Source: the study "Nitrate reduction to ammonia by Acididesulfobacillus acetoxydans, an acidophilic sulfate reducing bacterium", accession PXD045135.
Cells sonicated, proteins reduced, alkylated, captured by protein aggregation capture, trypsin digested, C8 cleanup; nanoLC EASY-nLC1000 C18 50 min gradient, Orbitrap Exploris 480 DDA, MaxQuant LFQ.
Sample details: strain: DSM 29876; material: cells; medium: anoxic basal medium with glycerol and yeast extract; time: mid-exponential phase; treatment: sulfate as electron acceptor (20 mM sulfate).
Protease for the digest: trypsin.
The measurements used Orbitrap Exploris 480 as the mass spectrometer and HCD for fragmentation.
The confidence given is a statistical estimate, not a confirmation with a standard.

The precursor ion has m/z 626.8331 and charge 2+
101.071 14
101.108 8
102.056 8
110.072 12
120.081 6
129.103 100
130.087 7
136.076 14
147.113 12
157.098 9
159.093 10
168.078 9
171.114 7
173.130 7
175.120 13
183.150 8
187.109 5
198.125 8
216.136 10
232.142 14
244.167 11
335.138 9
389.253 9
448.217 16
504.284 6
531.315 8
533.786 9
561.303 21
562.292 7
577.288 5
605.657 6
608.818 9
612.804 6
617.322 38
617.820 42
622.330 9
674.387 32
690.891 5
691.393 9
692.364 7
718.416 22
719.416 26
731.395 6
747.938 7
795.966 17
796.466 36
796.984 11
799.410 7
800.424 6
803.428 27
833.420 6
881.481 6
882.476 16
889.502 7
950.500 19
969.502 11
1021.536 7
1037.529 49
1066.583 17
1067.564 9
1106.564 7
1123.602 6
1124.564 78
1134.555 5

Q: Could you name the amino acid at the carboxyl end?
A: R, arginine.

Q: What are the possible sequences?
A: KSSFELLSEGR, 99%

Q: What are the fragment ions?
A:
y1 +R	175.120
y2 +G	232.142
y4 +SE	448.217
y5 +L	561.303
y6 +L	674.387
y7 +E	803.428
y8 +F	950.500
y9 +S	1037.529
y10 +S	1124.564
b2 +KS	216.136
b6	692.364
b2-H2O	198.125
a1	101.108
E immonium	102.056
F immonium	120.081

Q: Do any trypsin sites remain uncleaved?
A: 1, after K1.

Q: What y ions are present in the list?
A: y1, y2, y4, y5, y6, y7, y8, y9 and y10.

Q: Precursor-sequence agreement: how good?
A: The calculated value is m/z 626.8302, and the resulting error is +4.6 ppm.